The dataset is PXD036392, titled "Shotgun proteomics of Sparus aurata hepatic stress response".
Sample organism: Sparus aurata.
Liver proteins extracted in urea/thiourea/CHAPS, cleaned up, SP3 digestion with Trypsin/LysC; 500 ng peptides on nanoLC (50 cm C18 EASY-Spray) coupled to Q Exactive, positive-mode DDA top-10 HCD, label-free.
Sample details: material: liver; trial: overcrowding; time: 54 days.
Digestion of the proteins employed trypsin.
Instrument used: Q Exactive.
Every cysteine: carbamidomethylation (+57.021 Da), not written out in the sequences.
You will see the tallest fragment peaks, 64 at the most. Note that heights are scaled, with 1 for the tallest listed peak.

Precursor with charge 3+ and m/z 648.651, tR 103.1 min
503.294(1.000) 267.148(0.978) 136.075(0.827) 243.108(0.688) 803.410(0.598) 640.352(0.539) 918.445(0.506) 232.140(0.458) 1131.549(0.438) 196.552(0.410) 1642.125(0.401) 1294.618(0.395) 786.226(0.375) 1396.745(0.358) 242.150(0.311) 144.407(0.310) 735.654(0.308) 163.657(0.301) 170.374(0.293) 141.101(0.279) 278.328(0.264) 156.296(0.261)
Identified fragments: 232.14 y2; 503.29 y5; 640.35 y6; 803.41 y7; 918.45 y8; 1131.55 y11; 1294.62 y12; 267.15 a2; 242.15 internal QL; 243.11 internal NQ; 136.08 immonium Y
Sequence: FFNQLYGGVDYHSLAGR
Assignment confidence: probable, 90%
Monoisotopic mass: 1942.9326 Da | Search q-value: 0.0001 | Species: Sparus aurata | Measured neutral mass: 1942.931 Da